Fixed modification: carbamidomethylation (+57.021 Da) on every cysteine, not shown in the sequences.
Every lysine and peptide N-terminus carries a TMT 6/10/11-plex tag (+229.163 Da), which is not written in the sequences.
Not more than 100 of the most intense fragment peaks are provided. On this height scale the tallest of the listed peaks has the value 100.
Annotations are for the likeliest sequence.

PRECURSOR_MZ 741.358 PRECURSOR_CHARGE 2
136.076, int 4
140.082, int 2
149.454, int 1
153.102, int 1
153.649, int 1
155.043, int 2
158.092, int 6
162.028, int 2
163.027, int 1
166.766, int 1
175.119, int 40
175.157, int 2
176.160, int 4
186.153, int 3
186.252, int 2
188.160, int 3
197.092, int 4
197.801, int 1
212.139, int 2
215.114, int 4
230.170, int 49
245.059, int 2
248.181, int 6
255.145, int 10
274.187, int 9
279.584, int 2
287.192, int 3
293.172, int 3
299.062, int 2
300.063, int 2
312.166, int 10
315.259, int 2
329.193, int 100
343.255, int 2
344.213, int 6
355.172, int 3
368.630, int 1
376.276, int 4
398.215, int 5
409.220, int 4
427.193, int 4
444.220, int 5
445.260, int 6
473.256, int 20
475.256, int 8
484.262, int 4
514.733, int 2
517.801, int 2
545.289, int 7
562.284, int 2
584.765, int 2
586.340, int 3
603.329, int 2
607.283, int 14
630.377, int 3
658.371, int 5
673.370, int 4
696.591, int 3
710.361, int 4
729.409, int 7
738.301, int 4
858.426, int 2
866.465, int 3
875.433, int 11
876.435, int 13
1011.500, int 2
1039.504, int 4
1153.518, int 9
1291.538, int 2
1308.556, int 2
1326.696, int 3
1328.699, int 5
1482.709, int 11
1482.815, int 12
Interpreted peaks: y1 +R at 175.119, y3 +GP at 329.193, y4 +N(deam) at 444.220, y5 +Y at 607.283, b1 +G at 287.192, b2 +G at 344.213, b3 +E at 473.256, b4 +L at 586.340, b5 +S at 673.370, b7 +SD at 875.433, b9 +YN(deam) at 1153.518, y1-NH3 at 158.092, y2-NH3 at 255.145, y3-NH3 at 312.166, y4-NH3 at 427.193, a3 at 445.260, immonium Y at 136.076, intact tag at 230.170
Shortlist:
- GGELSSDYN(deam)GPR (secure)
Bond coverage: 9 of 11 | Precursor neutral mass: 1480.701 Da | Stretches of unproven order: S6-D7, G10-P11

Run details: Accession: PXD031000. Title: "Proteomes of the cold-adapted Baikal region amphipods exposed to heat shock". Whole animals (pooled for small species); reduction with TCEP, alkylation with IAA, trypsin digestion and TMT 10-plex labelling on SP3 beads; nano-UPLC C18 150-min gradient, chip-based ESI, Q Exactive HCD. Conditions of this sample: organism: Eulimnogammarus cyaneus; material: whole body; mixed conditions: heat shock (24.6 °C, 24 h), control 6 °C before and after exposition, pooled reference. Protein cleavage by trypsin. MS/MS acquired on Q Exactive. Peaks come from MaxQuant's processed lists, in which most multiply charged fragments are given as 1+.